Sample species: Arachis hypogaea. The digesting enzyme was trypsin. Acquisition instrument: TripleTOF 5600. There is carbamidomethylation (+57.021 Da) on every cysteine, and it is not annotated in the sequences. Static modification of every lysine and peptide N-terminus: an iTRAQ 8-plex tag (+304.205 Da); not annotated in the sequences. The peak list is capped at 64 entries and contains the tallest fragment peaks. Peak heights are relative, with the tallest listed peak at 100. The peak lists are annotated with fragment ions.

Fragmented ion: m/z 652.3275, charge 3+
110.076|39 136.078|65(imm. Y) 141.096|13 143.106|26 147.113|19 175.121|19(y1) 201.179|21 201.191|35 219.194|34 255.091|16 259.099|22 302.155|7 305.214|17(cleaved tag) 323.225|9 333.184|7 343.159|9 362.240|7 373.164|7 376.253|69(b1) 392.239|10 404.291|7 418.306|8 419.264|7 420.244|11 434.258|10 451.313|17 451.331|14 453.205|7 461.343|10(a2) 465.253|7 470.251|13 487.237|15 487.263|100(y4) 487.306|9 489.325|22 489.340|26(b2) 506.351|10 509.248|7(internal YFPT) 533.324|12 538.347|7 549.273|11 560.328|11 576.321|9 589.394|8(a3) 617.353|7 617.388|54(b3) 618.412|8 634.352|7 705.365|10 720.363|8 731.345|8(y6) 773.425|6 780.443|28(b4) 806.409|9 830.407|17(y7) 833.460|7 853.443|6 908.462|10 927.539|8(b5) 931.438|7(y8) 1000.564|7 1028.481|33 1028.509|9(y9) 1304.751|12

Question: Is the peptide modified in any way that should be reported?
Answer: The answer is no.

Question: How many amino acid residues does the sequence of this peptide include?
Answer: The peptide has 14 residues.

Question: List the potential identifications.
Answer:
1. ALQYFPTVEDPNTR - 99%

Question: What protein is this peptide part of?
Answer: AP-2 complex subunit alpha (Ahy_A08g039418, A0A445BW90), residues 259 to 272; the same sequence is also encoded elsewhere (other genes: 1).

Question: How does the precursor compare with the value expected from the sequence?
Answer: The theoretical value, m/z 652.3440, yields a relative error of -25.4 ppm.

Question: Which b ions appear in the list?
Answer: b1, b2, b3, b4 and b5.

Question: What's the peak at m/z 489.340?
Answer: m/z 489.340 represents b2, namely the first 2 residues (AL), charge 1+.